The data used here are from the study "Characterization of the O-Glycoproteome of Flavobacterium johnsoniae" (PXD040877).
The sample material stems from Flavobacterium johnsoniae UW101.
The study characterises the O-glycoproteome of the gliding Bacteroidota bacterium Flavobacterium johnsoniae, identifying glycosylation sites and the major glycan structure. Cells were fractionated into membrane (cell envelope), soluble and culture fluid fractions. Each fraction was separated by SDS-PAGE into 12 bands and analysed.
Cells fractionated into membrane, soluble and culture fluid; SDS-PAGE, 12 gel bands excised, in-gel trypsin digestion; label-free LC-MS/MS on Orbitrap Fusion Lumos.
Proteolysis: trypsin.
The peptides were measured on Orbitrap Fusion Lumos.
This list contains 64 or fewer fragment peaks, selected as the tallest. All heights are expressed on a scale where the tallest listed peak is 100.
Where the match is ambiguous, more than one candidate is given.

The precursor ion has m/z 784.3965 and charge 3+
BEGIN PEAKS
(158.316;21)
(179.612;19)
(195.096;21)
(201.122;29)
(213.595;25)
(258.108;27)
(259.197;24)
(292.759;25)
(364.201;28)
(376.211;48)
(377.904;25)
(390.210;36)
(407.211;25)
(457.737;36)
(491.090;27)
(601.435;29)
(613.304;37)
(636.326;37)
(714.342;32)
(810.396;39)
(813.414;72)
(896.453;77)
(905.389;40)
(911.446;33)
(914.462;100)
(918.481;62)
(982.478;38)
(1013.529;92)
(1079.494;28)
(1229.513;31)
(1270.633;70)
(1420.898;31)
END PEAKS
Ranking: {"INRNDTVTVQEVATGKTETM(ox)K": 0.90}
Theoretical neutral mass: 2350.1798 Da
Mass error: -5.2 ppm
Explained intensity: 61%
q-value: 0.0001
Species: Flavobacterium johnsoniae
Neutral mass: 2350.168 Da
Peaks accounted for:
BEGIN PEAKS
(158.316;21) [?]
(179.612;19) [?]
(195.096;21) [?]
(201.122;29) [int TV]
(213.595;25) [?]
(258.108;27) [int QE]
(259.197;24) [?]
(292.759;25) [?]
(364.201;28) [?]
(376.211;48) [?]
(377.904;25) [?]
(390.210;36) [?]
(407.211;25) [b7^2]
(457.737;36) [b8^2]
(491.090;27) [?]
(601.435;29) [?]
(613.304;37) [b5]
(636.326;37) [?]
(714.342;32) [b6]
(810.396;39) [y7]
(813.414;72) [b7]
(896.453;77) [b8-18]
(905.389;40) [?]
(911.446;33) [y8]
(914.462;100) [b8]
(918.481;62) [y9-64]
(982.478;38) [y9]
(1013.529;92) [b9]
(1079.494;28) [?]
(1229.513;31) [?]
(1270.633;70) [b11]
(1420.898;31) [?]
END PEAKS